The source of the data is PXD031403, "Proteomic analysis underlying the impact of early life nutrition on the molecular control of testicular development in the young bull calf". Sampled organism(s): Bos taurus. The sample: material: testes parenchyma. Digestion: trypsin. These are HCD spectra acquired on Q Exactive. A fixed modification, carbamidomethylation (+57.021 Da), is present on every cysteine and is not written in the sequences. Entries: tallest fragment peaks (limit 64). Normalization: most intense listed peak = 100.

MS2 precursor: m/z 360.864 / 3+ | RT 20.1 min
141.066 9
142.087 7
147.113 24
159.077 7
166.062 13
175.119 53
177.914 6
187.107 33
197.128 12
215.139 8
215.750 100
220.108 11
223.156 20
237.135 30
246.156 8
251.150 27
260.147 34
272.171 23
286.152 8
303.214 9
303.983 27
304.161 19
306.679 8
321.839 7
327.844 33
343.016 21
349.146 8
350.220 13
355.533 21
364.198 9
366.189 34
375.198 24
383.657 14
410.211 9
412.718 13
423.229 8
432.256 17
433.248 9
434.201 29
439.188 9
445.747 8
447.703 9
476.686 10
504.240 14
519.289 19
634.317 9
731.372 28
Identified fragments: 147.113 is y1; 303.214 is y2; 432.256 is y3; 519.289 is y4; 260.147 is y4++; 634.317 is y5; 731.372 is y6; 366.189 is y6++; 327.844 is y8+++; 237.135 is b2; 350.220 is b3
Peptide: VHLPDSERK, 0.99
Modifications: none; Molecular formula: C46H77N15O15; Intensity explained: 29%; Bonds covered: 8 of 8; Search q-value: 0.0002; Measured neutral mass: 1079.570 Da